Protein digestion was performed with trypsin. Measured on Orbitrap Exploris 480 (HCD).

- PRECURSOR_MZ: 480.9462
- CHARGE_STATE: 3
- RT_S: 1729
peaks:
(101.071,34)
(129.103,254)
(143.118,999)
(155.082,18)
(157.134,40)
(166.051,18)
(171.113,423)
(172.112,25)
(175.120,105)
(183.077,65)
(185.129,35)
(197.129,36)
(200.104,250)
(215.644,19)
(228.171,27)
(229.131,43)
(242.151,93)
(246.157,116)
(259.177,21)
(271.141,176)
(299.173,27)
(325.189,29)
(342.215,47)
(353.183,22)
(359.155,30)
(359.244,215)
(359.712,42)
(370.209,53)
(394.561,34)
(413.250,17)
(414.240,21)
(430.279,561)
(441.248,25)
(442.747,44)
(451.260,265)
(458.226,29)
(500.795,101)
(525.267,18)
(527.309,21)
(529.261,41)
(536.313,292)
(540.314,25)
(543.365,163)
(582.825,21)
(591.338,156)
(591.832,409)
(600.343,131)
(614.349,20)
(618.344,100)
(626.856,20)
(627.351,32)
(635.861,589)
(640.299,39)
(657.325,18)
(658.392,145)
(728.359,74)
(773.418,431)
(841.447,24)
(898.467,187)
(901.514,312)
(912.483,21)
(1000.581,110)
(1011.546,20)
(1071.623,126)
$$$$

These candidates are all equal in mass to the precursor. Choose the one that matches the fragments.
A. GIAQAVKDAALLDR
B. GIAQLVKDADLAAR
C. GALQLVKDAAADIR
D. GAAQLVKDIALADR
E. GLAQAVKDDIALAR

Best fit: E
The counts of b and y ions that match are 16 for A, 13 for B, 7 for C, 10 for D and 23 for E.

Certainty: 99%
Marked peaks: 101.071 -> immonium Q, 143.118 -> a(2), 157.134 -> internal-LA-CO, 171.113 -> b(2), 175.120 -> y(1), 185.129 -> internal-LA, 200.104 -> internal-AQ, 215.644 -> y(4) 2+, 228.171 -> internal-VK, 229.131 -> y(2)-NH3, 242.151 -> b(3), 246.157 -> y(2), 271.141 -> internal-AQA, 299.173 -> internal-QAV, 342.215 -> y(3)-NH3, 353.183 -> b(4)-NH3, 359.155 -> internal-KDD, 359.244 -> y(3), 370.209 -> b(4), 413.250 -> y(4)-NH3, 430.279 -> y(4), 441.248 -> b(5), 442.747 -> y(8)-NH3 2+, 451.260 -> y(8) 2+, 458.226 -> internal-VKDD, 500.795 -> y(9) 2+, 527.309 -> y(10)-H2O 2+, 536.313 -> y(10) 2+, 540.314 -> b(6), 543.365 -> y(5), 591.338 -> y(11)-H2O 2+, 591.832 -> y(11)-NH3 2+, 600.343 -> y(11) 2+, 626.856 -> y(12)-H2O 2+, 627.351 -> y(12)-NH3 2+, 635.861 -> y(12) 2+, 658.392 -> y(6), 773.418 -> y(7), 898.467 -> b(9), 901.514 -> y(8), 1000.581 -> y(9), 1011.546 -> b(10), 1071.623 -> y(10)